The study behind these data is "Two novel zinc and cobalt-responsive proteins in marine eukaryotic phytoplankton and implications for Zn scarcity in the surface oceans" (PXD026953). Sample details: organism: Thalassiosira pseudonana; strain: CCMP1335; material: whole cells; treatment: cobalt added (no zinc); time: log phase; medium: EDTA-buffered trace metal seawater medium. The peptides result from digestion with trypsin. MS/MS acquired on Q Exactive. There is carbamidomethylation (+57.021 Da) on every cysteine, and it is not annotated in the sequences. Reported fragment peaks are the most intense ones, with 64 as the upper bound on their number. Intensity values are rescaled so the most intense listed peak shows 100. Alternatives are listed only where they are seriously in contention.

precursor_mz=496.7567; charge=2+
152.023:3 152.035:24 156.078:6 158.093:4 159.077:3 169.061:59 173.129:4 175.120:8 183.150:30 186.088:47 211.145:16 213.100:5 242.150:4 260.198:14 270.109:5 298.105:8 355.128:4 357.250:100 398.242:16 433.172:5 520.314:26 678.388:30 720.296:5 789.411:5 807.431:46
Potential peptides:
1. GQEGTYPIK	99%
PTMs: none
Molecular formula: C44H69N11O15
Theoretical neutral mass: 991.4975 Da
Share of listed intensity explained: 82%
Bonds covered: 5 of 8
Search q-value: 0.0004
Protein: Protein translocase complex subunit (SEC61-1, B5YLQ8)
Location: 273-281
Neutral mass: 991.499 Da
Stretches of unproven order: G1-Q2, G4-T5, I8-K9
Assigned peaks:
| m/z | ion |
|---|---|
| 357.250 | y3 |
| 169.061 | b2-NH3 |
| 186.088 | b2 |
| 807.431 | y7 |
| 183.150 | int PI-CO |
| 678.388 | y6 |
| 520.314 | y4 |
| 211.145 | int PI |
| 260.198 | y2 |
| 298.105 | b3-NH3 |
| 789.411 | y7-H2O |
| 355.128 | b4-NH3 |
| 158.093 | a2 |
| 159.077 | int GT |